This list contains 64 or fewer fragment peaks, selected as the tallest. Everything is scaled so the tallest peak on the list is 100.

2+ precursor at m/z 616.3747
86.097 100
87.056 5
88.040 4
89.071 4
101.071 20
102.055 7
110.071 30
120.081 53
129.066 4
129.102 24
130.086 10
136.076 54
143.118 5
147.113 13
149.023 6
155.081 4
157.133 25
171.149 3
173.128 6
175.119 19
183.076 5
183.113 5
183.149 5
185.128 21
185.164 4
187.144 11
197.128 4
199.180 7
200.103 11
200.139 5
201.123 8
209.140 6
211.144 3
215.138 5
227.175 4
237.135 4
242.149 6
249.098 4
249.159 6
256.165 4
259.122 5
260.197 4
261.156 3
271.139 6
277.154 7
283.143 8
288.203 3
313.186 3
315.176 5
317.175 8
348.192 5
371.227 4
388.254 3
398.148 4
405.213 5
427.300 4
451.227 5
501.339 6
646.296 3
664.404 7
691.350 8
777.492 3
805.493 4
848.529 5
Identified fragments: 147.113 [y1 +K], 260.197 [y2 +I], 388.254 [y3 +Q], 501.339 [y4 +L], 664.404 [y5 +Y], 777.492 [y6 +I], 848.529 [y7 +A], 185.128 [b2 +AL], 256.165 [b3 +A], 129.102 [y1-H2O], 130.086 [y1-NH3], 371.227 [y3-NH3], 157.133 [a2], 200.103 [int(AQ)], 242.149 [int(LQ)], 249.159 [int(IY-CO)], 271.139 [int(AQA)], 277.154 [int(IY)], 313.186 [int(LAQ)], 348.192 [int(AIY)], 405.213 [int(YLQ)], 86.097 [immonium L/I], 101.071 [immonium Q], 136.076 [immonium Y]
ID: ALAQAIYLQIK 0.99
Modified residues: none
Chemical formula: C58H98N14O15
Precursor error: +1.0 ppm
Explained intensity: 55%
Cleavages seen: 9 of 10
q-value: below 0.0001
Protein match: Putative cyclin fold protein (A0A3Q0KSV7)
Stretches of unproven order: A1-L2

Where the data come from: Organism: Schistosoma mansoni. Sample details: material: male head; time: adult, 45 days after mouse infection; sex: male. Digested with trypsin.